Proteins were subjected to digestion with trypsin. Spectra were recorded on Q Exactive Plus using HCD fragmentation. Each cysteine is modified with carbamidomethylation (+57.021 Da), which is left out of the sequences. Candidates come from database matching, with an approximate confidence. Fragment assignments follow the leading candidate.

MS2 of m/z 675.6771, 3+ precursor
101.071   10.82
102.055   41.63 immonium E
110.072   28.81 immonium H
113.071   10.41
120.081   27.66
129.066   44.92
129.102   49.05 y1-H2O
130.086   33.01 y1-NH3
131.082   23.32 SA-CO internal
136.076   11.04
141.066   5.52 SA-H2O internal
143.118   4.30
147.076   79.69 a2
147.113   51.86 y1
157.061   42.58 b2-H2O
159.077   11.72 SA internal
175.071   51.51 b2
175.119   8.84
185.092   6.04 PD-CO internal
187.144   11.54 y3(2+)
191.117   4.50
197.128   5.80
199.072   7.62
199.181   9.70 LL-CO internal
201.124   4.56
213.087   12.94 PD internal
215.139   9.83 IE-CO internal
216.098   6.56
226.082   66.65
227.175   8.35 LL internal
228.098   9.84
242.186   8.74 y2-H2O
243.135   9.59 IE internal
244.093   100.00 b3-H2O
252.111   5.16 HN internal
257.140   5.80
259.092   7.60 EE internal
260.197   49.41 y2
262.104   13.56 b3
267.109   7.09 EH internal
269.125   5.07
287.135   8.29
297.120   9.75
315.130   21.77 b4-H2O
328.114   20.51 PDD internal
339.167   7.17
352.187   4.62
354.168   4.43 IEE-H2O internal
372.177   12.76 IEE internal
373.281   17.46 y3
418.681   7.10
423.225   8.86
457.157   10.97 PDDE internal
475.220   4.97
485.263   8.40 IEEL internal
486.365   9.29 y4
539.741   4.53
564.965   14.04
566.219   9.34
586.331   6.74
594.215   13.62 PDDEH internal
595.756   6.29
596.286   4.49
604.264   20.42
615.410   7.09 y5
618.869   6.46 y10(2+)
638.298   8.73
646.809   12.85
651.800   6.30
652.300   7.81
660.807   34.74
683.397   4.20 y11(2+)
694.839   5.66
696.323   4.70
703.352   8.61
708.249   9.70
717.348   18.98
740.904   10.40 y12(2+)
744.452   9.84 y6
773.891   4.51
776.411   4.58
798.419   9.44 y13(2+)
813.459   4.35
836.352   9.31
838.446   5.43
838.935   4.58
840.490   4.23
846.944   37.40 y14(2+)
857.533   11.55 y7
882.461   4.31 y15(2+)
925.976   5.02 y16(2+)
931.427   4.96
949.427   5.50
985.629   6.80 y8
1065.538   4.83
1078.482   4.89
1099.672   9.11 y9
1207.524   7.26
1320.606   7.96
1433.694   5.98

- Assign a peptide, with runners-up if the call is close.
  {"SSSAPDDEHNKIEELLLK": "high"}

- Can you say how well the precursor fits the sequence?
  The calculated m/z equals 675.6760; accordingly, the error equals +1.6 ppm.

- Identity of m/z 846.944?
  The ion at m/z 846.944 is y14(2+), corresponding to the last 14 residues (PDDEHNKIEELLLK), charge 2+.

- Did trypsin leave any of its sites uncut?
  1, located after K11.

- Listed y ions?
  y1, y2, y3, y4, y5, y6, y7, y8, y9, y10, y11, y12, y13, y14, y15 and y16.